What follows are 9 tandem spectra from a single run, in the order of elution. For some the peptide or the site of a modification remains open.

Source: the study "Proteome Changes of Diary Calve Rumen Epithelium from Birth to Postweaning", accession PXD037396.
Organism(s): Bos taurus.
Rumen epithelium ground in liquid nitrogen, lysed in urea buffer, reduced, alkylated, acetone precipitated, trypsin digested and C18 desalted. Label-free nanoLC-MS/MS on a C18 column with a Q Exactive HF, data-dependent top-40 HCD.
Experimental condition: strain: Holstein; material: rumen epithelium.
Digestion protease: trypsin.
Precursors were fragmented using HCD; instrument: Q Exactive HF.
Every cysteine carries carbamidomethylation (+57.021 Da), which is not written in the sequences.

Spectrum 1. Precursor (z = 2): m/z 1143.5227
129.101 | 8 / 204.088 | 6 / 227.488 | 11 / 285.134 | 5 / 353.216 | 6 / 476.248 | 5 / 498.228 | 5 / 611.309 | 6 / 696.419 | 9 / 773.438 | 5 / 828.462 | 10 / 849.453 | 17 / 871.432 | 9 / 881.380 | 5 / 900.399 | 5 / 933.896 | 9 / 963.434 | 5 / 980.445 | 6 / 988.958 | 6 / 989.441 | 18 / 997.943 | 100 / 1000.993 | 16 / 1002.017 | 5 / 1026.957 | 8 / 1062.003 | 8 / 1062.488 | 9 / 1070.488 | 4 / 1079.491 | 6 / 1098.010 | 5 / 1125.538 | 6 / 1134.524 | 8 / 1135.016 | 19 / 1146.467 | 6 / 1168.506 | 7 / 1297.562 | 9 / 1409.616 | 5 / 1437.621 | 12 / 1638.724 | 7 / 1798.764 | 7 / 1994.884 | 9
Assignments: y4 476.248, y7 849.453, y10 1297.562, y13 1638.724, y14 1798.764, y16 1994.884, y16++ 997.943, y17++ 1062.003, b11 1437.621, b16++ 1026.957, b17++ 1070.488, y1-H2O 129.101, y16-H2O++ 988.958, y16-NH3++ 989.441, a11 1409.616, precursor-H2O++ 1134.524, precursor-NH3++ 1135.016
Interpretation: YKPVCNQVECHPYLNQSK, carrying a sodium ion in place of a proton (+21.982 Da) at an undetermined site
Match confidence: 0.90
Could also be: none

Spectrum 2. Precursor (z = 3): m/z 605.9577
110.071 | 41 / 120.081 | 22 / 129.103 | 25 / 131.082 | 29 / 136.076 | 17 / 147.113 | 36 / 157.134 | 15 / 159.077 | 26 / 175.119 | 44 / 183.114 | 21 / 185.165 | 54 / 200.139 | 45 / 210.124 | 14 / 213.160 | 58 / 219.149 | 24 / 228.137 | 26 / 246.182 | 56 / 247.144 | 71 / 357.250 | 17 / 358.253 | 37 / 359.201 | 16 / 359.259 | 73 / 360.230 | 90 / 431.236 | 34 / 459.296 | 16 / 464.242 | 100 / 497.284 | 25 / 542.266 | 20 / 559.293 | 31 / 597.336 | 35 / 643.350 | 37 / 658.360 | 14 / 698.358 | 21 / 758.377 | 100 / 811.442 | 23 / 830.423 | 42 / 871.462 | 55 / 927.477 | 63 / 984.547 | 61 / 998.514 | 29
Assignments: y1 175.119, y4 431.236, y5 559.293, y6 658.360, b2 159.077, y5-NH3 542.266, a2 131.082, immonium H 110.071, immonium F 120.081
Interpretation: SAQN[Ammonia-loss]FQHTFNVQAANR
Match confidence: 0.15
Could also be: SAQ[Ammonia-loss]NFQHTFNVQAANR (0.10); SAQNFQ[Ammonia-loss]HTFNVQAANR (0.10); SAQNFQHTFN[Ammonia-loss]VQAANR (0.05)
The peaks do not settle the modification site.

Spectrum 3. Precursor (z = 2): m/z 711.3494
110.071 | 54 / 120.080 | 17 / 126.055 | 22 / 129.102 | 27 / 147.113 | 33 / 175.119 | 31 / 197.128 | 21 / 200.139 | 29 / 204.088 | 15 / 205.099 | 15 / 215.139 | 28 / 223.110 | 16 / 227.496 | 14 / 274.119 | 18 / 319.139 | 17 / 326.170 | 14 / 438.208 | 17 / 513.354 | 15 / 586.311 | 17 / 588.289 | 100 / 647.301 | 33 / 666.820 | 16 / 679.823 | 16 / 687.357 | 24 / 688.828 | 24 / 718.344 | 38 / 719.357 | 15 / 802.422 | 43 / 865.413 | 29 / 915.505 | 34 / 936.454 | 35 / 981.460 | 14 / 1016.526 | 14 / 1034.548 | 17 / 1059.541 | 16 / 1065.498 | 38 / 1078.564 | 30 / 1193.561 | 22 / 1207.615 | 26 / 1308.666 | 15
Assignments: y1 175.119, y5 588.289, y6 687.357, y10 1059.541, b2 205.099, b3-H2O 274.119, immonium F 120.080
Interpretation: GFSAGSAR[Deamidated]VPGVCR
Match confidence: 0.35
Could also be: none

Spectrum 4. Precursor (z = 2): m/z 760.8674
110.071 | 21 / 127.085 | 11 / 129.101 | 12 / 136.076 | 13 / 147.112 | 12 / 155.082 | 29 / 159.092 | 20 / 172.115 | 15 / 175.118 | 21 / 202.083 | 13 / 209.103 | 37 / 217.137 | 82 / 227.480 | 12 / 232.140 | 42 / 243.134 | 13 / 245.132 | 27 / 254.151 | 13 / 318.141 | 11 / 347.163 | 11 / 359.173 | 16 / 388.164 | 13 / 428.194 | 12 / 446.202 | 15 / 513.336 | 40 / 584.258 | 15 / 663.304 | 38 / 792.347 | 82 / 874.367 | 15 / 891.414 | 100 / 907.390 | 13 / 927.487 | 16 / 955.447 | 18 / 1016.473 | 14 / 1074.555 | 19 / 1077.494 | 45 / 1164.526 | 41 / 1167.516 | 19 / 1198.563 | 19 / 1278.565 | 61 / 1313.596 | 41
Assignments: y1 147.112, y8 927.487, y9 1074.555, b2 155.082, b3 318.141, y1-H2O 129.101, a2 127.085, immonium H 110.071, immonium Y 136.076
Interpretation: GPYEFSVEHQSLK
Match confidence: 0.60
Could also be: none

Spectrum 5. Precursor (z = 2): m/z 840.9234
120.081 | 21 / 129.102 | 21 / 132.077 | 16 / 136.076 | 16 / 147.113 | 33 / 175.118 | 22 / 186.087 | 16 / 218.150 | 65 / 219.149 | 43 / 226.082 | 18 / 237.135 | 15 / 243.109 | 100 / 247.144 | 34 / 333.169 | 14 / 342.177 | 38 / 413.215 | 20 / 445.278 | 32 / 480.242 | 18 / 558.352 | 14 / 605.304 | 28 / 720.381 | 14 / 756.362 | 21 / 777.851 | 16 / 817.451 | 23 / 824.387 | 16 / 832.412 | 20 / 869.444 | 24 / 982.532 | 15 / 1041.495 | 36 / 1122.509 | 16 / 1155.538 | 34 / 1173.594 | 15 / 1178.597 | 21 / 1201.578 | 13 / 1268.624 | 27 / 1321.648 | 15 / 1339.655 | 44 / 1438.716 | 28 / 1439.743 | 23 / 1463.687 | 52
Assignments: y1 147.113, y4 445.278, y5 558.352, y7 817.451, b2 247.144, b11 1122.509, y1-H2O 129.102, a2 219.149, immonium F 120.081
Interpretation: VFANASDSACVIGLQK selected as M+1
Match confidence: 0.70
Could also be: VFAN[Deamidated]ASDSACVIGLQK (0.05)
The 1 Da shift has two readings: isotope or deamidation.

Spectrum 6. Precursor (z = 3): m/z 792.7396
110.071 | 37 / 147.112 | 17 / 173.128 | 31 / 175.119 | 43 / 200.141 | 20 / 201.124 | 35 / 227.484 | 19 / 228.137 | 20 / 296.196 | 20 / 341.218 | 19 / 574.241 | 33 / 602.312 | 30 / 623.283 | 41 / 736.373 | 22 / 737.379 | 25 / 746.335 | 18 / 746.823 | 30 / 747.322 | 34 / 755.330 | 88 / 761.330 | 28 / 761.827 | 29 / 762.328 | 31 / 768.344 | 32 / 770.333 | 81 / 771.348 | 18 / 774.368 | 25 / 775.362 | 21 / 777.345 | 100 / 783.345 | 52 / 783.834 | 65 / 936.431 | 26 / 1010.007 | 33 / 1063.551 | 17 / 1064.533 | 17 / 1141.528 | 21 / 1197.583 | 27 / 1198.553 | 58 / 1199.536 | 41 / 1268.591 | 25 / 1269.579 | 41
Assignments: y1 147.112, y5 602.312, y9 1063.551, b2 228.137, a2 200.141, immonium H 110.071
Interpretation: NLDAVHDITVAYPHNIPQTEK selected as M+1
Match confidence: 0.40
Could also be: none

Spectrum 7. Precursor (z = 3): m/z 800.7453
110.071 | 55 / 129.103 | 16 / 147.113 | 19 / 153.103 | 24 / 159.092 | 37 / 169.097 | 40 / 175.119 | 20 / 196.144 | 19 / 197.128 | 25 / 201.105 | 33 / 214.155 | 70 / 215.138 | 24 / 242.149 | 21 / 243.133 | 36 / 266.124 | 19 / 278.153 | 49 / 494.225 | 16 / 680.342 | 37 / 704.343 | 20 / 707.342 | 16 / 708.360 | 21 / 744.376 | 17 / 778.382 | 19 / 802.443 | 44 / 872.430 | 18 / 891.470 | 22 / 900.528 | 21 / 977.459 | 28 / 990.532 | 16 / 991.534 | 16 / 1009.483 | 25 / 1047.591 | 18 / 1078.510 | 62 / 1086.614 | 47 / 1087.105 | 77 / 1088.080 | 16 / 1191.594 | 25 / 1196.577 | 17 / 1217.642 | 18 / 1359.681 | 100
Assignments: y1 147.113, y2 278.153, y4 494.225, y6 744.376, y7 872.430, y8 1009.483, b2 243.133, b6 707.342, b7 778.382, b8 891.470, b9 990.532, y1-H2O 129.103, a2 215.138, immonium H 110.071, immonium W 159.092, b9 13C 991.534
Interpretation: LEAQHQALVTLWHQLHTDMK selected as M+1
Match confidence: 0.90
Could also be: none
Chemical formula: C107H167N31O30S

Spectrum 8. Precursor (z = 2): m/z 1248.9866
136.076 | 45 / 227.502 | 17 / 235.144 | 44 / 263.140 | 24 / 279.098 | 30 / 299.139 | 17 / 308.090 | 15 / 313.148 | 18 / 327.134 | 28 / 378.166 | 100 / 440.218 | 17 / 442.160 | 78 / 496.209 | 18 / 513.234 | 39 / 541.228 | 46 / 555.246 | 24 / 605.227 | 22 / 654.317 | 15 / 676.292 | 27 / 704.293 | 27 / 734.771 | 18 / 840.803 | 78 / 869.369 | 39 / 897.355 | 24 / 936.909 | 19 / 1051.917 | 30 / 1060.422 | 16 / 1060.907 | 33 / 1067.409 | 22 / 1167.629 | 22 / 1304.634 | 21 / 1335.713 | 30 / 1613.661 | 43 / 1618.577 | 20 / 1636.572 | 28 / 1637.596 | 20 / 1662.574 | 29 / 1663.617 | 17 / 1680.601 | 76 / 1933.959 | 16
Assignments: y2 308.090, y14 1680.601, b2 263.140, b3 378.166, b4 541.228, b5 704.293, a2 235.144, a4 513.234, int. YYL 440.218, int. YDY 442.160, int. DYYL 555.246, int. YDYY 605.227, immonium Y 136.076
Interpretation: VYDYYLPDEQATIQYSDSCE with a calcium ion in place of two protons (+37.947 Da) (unlocalised)
Match confidence: 0.40
Could also be: none

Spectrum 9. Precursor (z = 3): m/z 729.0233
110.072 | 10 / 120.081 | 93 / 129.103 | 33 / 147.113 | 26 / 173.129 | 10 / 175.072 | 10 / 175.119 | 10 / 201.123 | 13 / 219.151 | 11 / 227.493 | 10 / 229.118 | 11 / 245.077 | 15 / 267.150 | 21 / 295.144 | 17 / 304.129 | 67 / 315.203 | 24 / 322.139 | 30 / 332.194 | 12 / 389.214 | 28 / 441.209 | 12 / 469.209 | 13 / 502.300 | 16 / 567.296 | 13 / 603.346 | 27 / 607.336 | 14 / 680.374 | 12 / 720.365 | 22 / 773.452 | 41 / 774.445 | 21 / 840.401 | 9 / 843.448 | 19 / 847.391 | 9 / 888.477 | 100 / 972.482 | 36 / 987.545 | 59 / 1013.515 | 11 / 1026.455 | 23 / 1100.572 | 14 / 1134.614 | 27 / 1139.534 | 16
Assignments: y1 147.113, y3 315.203, y6 680.374, y7 840.401, y9 1026.455, y10 1139.534, b2 229.118, b8 847.391, y1-H2O 129.103, a2 201.123
Interpretation: IDEAGTLM[Oxidation]VVLGECTYTPAK selected as M+1
Match confidence: 0.90
Could also be: none
Chemical formula: C94H154N22O33S2